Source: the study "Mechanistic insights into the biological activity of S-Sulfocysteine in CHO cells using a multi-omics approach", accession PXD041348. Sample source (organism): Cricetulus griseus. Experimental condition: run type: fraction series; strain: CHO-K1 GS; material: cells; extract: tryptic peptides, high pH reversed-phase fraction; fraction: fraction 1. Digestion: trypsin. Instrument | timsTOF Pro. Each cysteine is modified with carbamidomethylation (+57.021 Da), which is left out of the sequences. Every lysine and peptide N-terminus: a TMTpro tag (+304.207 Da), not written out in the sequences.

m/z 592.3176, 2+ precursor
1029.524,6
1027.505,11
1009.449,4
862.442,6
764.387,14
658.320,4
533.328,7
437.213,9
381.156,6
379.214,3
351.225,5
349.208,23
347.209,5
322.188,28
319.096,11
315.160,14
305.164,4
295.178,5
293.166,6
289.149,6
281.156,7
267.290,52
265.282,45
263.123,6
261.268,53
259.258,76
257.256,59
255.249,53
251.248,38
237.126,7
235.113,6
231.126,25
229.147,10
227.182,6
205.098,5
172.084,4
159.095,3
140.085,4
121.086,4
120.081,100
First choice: DLVDDFR
Assignment confidence: 95%
Other possibilities: none in contention
Formula: C46[13C]7H83N11[15N]2O17 | Cleavages seen: 4 of 6 | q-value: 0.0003 | Order not fixed by the main ion series: V3-D4, F6-R7
Interpreted peaks:
m/z 120.08: imm. F
m/z 121.09: imm. F M+1
m/z 305.16: y2-NH3
m/z 322.19: y2
m/z 437.21: y3
m/z 533.33: b2
m/z 764.39: y6
m/z 862.44: b5